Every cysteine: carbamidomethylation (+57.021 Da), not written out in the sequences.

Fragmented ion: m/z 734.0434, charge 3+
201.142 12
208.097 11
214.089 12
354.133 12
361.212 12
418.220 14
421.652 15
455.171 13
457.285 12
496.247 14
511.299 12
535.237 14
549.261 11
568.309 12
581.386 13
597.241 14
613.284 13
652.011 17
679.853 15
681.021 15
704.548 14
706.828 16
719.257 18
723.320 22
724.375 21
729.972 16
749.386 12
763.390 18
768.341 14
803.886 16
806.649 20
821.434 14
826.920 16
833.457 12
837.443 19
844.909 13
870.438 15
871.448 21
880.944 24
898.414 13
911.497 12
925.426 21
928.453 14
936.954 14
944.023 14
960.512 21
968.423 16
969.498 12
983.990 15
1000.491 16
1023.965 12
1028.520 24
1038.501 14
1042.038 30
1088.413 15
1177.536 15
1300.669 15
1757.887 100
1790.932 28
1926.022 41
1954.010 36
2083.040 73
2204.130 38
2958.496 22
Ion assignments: no assignments
Candidates: not identified

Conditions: Sample species: Mus musculus. Experimental condition: material: sperm from caudal epididymis; time: 8 weeks old; multiplexed genotypes: Tmem232 knockout and wild type. Digestion protease: trypsin. Source instrument: timsTOF Pro. Processing: isotope clusters collapsed and converted to charge 1; other peaks left as measured.